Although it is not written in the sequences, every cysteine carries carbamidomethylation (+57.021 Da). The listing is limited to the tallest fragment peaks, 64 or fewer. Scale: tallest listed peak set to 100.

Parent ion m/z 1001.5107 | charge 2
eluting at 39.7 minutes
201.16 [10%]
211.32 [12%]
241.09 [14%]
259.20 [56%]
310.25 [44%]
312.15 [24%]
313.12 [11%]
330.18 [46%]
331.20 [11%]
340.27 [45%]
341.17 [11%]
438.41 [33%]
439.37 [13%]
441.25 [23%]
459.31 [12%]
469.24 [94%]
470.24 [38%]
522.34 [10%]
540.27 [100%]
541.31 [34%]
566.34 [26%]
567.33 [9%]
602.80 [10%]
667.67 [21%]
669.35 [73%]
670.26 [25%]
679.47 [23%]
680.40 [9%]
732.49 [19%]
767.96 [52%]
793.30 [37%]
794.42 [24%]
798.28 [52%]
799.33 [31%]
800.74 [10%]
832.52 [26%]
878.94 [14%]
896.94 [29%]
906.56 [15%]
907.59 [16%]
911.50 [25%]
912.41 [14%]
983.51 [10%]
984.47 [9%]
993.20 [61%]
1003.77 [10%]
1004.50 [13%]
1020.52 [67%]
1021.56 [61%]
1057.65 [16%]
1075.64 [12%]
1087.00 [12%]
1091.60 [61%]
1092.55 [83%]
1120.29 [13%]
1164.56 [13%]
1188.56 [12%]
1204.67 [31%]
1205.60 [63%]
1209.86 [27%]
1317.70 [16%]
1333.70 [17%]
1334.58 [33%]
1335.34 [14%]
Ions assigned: y2 +YK 310.25 | y3 +K 438.41 | y4 +Q 566.34 | y5 +L 679.47 | y6 +N 793.30 | y7 +L 906.56 | y8 +N 1020.52 | y9 +A 1091.60 | y10 +L 1204.67 | y10 2+ 602.80 | y11 +E 1333.70 | y11 2+ 667.67 | b2 +(-17.03)-QV 211.32 | b3 +E 340.27 | b4 +E 469.24 | b5 +A 540.27 | b6 +E 669.35 | b7 +E 798.28 | b8 +L 911.50 | b5-H2O 522.34 | a3 312.15 | a4 441.25 | y3 13C 439.37 | b4 13C 470.24 | b5 13C 541.31 | y4 13C 567.33 | b6 13C 670.26 | y5 13C 680.40 | y6 13C 794.42 | b7 13C 799.33 | b8 13C 912.41
Matches:
* (-17.03)-QVEEAEELANLNLQKYK, 99%
PTMs: cyclisation to pyroglutamate on the N-terminus; Cleavages seen: 14 of 16; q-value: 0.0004; Protein: Myosin-4 (unc-54, P02566); Protein positions: 1890-1906; Observed mass: 2001.007 Da; Stretches of unproven order: Q1-V2, Y16-K17

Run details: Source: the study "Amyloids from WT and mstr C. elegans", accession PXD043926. Taxon: Caenorhabditis elegans. Young adult worms homogenized in NP-40 lysis buffer, Benzonase-treated; insoluble pellet washed, amyloids recovered in water washes and salted out with 200 mM NaCl; trypsin and chymotrypsin digestion; Orbitrap Fusion Lumos LC-MS/MS. Sample conditions: strain: N2; genotype: wild type; material: whole worms; time: young adult; extract: amyloid enrichment (water-recovered, NaCl-precipitated insoluble fraction). Peptides were generated by digestion with trypsin. Instrument: Orbitrap Fusion Lumos, HCD. Fragments were measured at unit resolution, so match them within 0.5 m/z.